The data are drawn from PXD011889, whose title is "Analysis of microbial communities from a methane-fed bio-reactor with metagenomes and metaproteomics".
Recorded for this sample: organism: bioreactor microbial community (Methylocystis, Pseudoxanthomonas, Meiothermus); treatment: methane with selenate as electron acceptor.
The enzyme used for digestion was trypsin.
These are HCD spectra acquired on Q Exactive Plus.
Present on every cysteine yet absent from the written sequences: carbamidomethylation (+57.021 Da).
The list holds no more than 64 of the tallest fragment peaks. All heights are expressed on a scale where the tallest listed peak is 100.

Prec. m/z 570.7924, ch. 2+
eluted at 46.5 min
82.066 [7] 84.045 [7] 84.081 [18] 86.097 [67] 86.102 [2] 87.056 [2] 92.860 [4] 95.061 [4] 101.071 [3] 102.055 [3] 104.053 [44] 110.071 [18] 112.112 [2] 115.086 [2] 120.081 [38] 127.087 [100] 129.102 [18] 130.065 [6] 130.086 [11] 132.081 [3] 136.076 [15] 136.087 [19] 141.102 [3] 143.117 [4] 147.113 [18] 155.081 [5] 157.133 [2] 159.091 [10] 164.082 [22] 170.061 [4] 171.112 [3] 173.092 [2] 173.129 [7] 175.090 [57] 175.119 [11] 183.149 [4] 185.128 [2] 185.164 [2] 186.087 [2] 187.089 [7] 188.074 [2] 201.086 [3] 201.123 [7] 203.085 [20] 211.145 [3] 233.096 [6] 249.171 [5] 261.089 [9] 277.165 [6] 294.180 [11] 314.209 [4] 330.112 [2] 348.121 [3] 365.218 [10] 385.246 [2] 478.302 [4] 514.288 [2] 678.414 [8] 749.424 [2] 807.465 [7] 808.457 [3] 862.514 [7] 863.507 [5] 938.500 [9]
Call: AMMESLLAFK (0.99)
Modifications: none; Calculated monoisotopic mass: 1139.5719 Da; Precursor error: -1.4 ppm; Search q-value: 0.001
Fragment assignments: 147.113 y1, 294.180 y2, 365.218 y3, 478.302 y4, 678.414 y6, 807.465 y7, 938.500 y8, 203.085 b2, 129.102 y1-18, 130.086 y1-17, 175.090 a2, 157.133 int. LA-28, 173.129 int. SL-28, 185.128 int. LA, 201.123 int. SL, 233.096 int. ME-28, 261.089 int. ME, 314.209 int. SLL, 330.112 int. MES-18, 348.121 int. MES, 385.246 int. SLLA, 84.045 immonium E-18, 84.081 immonium K-17, 86.097 immonium L/I, 102.055 immonium E, 104.053 immonium M, 120.081 immonium F